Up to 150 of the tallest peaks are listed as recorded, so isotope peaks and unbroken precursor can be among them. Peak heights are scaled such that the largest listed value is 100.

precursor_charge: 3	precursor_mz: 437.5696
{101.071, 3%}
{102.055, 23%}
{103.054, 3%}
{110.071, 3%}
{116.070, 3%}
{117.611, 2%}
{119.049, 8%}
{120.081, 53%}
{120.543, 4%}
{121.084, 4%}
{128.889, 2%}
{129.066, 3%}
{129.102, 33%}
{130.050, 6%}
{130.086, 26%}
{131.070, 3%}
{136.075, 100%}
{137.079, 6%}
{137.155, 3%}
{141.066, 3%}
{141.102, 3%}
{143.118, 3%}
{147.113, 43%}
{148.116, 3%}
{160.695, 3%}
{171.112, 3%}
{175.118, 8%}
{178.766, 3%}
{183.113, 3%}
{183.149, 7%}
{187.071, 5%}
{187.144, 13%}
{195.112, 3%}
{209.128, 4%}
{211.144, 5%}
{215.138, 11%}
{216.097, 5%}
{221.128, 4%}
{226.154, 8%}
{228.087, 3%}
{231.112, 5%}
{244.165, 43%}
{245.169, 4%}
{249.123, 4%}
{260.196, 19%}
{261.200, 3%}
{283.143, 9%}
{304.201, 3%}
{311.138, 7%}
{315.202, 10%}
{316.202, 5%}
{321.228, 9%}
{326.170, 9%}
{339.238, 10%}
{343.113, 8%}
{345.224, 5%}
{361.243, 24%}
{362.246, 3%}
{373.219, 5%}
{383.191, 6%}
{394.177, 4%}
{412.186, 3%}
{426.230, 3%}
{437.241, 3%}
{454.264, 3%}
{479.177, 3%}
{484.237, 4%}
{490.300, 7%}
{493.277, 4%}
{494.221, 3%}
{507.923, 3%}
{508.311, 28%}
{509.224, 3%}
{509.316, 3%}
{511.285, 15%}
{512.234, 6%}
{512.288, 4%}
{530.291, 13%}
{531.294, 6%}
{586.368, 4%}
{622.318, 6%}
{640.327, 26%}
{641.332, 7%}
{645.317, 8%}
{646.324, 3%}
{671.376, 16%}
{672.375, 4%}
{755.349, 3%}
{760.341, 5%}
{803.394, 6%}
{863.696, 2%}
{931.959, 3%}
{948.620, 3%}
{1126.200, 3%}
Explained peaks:
| m/z | ion |
|---|---|
| 136.075 | immonium Y |
| 120.081 | immonium F |
| 147.113 | y1 |
| 129.102 | y1-H2O |
| 508.311 | y4 |
| 130.086 | y1-NH3 |
| 640.327 | b6 |
| 361.243 | y3 |
| 102.055 | immonium E |
| 260.196 | y2 |
| 671.376 | y5 |
| 511.285 | b5 |
| 187.144 | TL-CO internal |
| 215.138 | TL internal |
| 339.238 | b3 |
| 283.143 | YF-CO internal |
| 326.170 | PLD internal |
| 321.228 | b3-H2O |
| 226.154 | b2 |
| 311.138 | YF internal |
| 641.332 | b6 isotope |
| 490.300 | y4-H2O |
| 183.149 | PL-CO internal |
| 512.234 | PLDGE internal |
| 622.318 | b6-H2O |
| 803.394 | b7 |
| 383.191 | PLDG internal |
| 137.079 | immonium Y isotope |
| 231.112 | FT-H2O internal |
| 211.144 | PL internal |
| 187.071 | GE internal |
| 209.128 | b2-NH3 |
| 121.084 | immonium F isotope |
| 672.375 | y5 isotope |
| 394.177 | YFT-H2O internal |
| 493.277 | b5-H2O |
| 221.128 | FT-CO internal |
| 249.123 | FT internal |
| 512.288 | b5 isotope |
| 412.186 | YFT internal |
| 148.116 | y1 isotope |
| 509.316 | y4 isotope |
| 261.200 | y2 isotope |
| 454.264 | b4 |
| 362.246 | y3 isotope |
Rank 1: KPLDGEYFTLK (prob. 99%)
Mods: none | Precursor error: -3.7 ppm | Matched intensity: 71% | Bonds covered: 9 of 10 | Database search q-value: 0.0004 | Observed mass: 1309.687 Da | Order not fixed by the main ion series: K1-P2

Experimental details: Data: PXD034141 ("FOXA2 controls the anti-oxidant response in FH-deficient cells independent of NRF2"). In terms of species, the sample is from Mus musculus. Experimental condition: strain: Fh1fl/fl cell line; material: cells; genotype: wild type (Fh1 floxed); time: 48 hours culture; extract: RIME immunoprecipitation, on-bead tryptic digest. The peptides result from digestion with trypsin. The fragmentation method was HCD, and the measurements were made on Q Exactive HF.